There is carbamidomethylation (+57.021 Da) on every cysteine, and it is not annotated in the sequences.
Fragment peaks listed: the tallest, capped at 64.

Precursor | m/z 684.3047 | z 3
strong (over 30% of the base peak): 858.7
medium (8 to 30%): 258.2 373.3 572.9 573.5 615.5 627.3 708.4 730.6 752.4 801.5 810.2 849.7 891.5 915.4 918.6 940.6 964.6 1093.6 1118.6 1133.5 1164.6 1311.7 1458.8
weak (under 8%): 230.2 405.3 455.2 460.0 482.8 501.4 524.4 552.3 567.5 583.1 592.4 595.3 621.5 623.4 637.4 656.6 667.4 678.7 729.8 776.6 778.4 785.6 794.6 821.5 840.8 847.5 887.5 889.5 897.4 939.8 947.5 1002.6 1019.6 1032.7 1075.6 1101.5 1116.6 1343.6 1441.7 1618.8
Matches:
* GDYPCFFAEYWNKPEK	very strong, 99%
Mods: only the fixed ones
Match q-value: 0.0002
Observed mass: 2049.892 Da
Order taken from the database: G1-D2, P14-K16
Annotation: 373.3 is y3, 501.4 is y4, 615.5 is y5, 801.5 is y6, 964.6 is y7, 482.8 is y7 2+, 1093.6 is y8, 1164.6 is y9, 583.1 is y9 2+, 1311.7 is y10, 656.6 is y10 2+, 1458.8 is y11, 1618.8 is y12, 810.2 is y12 2+, 858.7 is y13 2+, 572.9 is y13 3+, 627.3 is y14 3+, 887.5 is b7, 258.2 is y2-H2O, 947.5 is y7-NH3, 1075.6 is y8-H2O, 1441.7 is y11-NH3, 849.7 is y13-H2O 2+, 405.3 is a4

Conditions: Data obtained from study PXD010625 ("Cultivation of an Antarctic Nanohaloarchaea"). Sample details: run type: fraction series; organism: Candidatus Nanohaloarchaeum antarcticus with Halorubrum lacusprofundi (enrichment co-culture); material: cells (whole cell protein extract); extract: SDS-PAGE gel slice, in-gel trypsin digest; fraction: gel slice 52-95 kDa. The sample was digested using trypsin. Data were collected on Orbitrap Fusion Lumos. Fragment masses are of low resolution, good to about 0.5 m/z.